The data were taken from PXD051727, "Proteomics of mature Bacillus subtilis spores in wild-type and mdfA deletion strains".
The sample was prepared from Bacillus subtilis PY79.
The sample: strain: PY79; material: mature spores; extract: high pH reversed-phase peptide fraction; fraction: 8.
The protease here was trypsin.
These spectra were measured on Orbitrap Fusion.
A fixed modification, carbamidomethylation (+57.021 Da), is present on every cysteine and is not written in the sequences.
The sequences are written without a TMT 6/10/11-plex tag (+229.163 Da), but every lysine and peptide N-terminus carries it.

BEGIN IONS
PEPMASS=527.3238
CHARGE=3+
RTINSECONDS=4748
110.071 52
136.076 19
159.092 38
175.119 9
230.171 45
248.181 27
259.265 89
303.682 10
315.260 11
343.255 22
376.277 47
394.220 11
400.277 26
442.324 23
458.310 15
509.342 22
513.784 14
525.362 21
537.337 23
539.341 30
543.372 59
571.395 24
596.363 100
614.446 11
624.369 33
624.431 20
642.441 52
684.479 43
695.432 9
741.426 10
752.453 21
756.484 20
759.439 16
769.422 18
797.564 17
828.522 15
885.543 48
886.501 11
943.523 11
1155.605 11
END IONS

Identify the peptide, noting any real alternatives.
IVTVWGVGYK, 99%

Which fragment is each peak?
136.076 -> imm(Y) | 159.092 -> imm(W) | 230.171 -> cleaved tag | 315.260 -> a1 | 343.255 -> b1 | 376.277 -> y1 | 442.324 -> b2 | 525.362 -> b3-H2O | 539.341 -> y2 | 543.372 -> b3 | 596.363 -> y3 | 614.446 -> a4 | 624.431 -> b4-H2O | 642.441 -> b4 | 695.432 -> y4 | 752.453 -> y5 | 828.522 -> b5 | 885.543 -> b6